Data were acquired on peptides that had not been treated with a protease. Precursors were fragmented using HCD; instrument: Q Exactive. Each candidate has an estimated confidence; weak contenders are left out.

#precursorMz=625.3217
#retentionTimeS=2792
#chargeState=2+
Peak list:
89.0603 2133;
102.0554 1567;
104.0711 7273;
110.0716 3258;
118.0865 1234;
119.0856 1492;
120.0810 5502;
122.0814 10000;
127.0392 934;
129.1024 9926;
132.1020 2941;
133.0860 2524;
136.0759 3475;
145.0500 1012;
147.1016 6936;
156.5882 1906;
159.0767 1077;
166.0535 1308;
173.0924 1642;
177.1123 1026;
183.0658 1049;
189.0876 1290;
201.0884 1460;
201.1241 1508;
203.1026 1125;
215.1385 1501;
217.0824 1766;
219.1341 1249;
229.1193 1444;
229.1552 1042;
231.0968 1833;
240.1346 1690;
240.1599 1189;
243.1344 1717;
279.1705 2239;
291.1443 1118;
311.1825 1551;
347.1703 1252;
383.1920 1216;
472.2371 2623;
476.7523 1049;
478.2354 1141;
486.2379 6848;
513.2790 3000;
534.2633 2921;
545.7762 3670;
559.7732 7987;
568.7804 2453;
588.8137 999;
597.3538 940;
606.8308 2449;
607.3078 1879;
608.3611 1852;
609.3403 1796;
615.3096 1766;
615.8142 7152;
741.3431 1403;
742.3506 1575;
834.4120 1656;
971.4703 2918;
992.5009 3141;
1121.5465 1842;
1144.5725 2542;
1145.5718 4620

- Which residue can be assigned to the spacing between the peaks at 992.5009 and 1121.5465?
  Measured gap 129.0456 versus residue mass 129.0426: a match to glutamate (E).

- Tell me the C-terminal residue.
  Leucine or isoleucine, L/I.

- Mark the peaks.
  132.1020 [y1] | 279.1705 [y2] | 992.5009 [y8] | 1121.5465 [y9] | 834.4120 [b7] | 971.4703 [b8] | 486.2379 [b8^2] | 559.7732 [b9^2] | 240.1346 [b2-H2O] | 102.0554 [immonium E] | 110.0716 [immonium H] | 120.0810 [immonium F] | 136.0759 [immonium Y]

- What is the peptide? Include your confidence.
  KEYDRAAHFL (prob. 0.99)

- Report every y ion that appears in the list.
  y1, y2, y8 and y9.

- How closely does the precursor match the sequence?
  The calculated m/z is 625.3198, so the error is +3.0 ppm.